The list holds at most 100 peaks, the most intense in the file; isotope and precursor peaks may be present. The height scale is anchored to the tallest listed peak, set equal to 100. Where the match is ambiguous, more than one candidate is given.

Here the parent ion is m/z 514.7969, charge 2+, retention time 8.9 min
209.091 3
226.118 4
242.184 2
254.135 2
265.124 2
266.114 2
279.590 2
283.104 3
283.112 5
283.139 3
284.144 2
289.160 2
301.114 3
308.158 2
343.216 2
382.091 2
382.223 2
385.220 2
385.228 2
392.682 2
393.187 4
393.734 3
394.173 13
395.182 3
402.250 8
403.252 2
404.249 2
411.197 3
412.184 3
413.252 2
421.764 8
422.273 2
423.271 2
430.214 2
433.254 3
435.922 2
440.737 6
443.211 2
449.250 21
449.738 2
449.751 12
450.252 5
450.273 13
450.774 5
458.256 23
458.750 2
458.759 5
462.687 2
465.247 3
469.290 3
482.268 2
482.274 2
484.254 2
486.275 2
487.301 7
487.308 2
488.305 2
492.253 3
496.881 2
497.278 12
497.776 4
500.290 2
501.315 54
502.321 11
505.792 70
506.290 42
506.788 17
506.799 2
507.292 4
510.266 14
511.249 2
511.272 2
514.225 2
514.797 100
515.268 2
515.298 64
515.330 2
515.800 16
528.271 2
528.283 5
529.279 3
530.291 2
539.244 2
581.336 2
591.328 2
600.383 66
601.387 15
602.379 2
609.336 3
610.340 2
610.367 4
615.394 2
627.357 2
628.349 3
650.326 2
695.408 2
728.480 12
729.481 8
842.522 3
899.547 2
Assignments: 402.25 [y_3] | 501.32 [y_4] | 600.38 [y_5] | 728.48 [y_6] | 842.52 [y_7] | 421.76 [y_7++] | 899.55 [y_8] | 450.27 [y_8++] | 301.11 [b_3] | 528.28 [b_5] | 449.25 [b_8++] | 385.22 [y_3-NH3] | 413.25 [y_7-NH3++] | 283.10 [b_3-H2O] | 411.20 [b_4-H2O] | 412.18 [b_4-NH3] | 510.27 [b_5-H2O] | 511.25 [b_5-NH3] | 609.34 [b_6-H2O] | 440.74 [b_8-NH3++] | 505.79 [precursor-H2O++] | 514.80 [precursor++] | 469.29 [int VVNR] | 403.25 [y_3 isotope] | 449.75 [b_8++ isotope] | 450.25 [b_8++ 2nd isotope] | 450.77 [y_8++ isotope] | 502.32 [y_4 isotope] | 506.29 [precursor-H2O++ isotope] | 506.79 [precursor-H2O++ 2nd isotope] | 507.29 [precursor-H2O++ 3rd isotope] | 511.27 [b_5-H2O isotope] | 515.30 [precursor++ isotope] | 515.80 [precursor++ 2nd isotope] | 601.39 [y_5 isotope] | 610.34 [b_6-H2O isotope] | 729.48 [y_6 isotope]
First choice: EGNKVVNRL
ID confidence: confident, 99%
Molecular formula: C43H77N15O14
Precursor mass error: +1.8 ppm
Explained intensity: 76%
Backbone bonds with an ion: 7 of 8
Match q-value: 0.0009

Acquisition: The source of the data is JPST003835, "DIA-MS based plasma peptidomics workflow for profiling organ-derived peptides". Sample source (organism): Mus musculus. Sample conditions: material: plasma; extract: endogenous peptide extract. No protease digestion was performed before the peptides were measured. Instrument of acquisition: timsTOF HT.